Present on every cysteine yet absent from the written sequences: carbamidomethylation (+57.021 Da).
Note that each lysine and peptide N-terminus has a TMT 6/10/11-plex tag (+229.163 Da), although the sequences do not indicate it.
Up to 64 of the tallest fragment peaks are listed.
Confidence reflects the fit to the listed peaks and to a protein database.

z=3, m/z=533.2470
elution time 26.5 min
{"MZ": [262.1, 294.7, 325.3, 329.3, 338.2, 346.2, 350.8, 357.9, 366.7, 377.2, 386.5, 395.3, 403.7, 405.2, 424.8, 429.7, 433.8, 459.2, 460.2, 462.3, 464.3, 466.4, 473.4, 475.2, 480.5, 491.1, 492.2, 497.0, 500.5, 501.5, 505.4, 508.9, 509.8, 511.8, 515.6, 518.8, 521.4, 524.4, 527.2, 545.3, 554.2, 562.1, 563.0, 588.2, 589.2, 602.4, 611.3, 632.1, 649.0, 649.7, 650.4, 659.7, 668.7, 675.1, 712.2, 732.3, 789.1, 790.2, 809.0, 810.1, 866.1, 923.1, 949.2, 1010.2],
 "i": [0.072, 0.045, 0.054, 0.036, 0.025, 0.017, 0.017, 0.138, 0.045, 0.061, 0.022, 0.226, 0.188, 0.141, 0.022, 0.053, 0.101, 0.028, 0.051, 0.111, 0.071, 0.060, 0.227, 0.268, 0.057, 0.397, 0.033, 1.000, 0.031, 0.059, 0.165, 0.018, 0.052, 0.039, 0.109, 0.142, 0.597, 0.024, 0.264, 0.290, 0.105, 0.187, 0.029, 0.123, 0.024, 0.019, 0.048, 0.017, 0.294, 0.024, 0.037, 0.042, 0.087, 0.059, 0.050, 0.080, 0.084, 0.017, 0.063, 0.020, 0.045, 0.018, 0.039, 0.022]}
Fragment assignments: 262.1 -> y2, 491.1 -> y4, 562.1 -> y5, 649.0 -> y6, 405.2 -> y7++, 433.8 -> y8++, 462.3 -> y9++, 1010.2 -> y10, 505.4 -> y10++, 460.2 -> b2, 588.2 -> b3, 732.3 -> b5, 395.3 -> b6++, 475.2 -> b7++, 518.8 -> b8++, 554.2 -> b9++, 611.3 -> b10++, 668.7 -> b11++, 712.2 -> b12++, 545.3 -> b9-H2O++, 497.0 -> y10-H2O++ or y10-NH3++, 527.2 -> precursor-H2O+++, 492.2 -> y4 M+1, 563.0 -> y5 M+1, 589.2 -> b3 M+1
Leading candidate: MVQSGGCSANDSR
Confidence: 0.99
Modifications: only the fixed ones
Molecular formula: C58[13C]4H105N20[15N]O24S2
Bonds covered: 11 of 12
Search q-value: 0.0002
Protein's organism: Mus musculus

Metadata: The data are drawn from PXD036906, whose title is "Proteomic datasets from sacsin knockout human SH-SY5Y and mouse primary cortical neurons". The specimen is from Mus musculus. Peptides were produced with trypsin as the protease. Peptide fragmentation: CID. Fragments were measured at unit resolution, so match them within 0.5 m/z.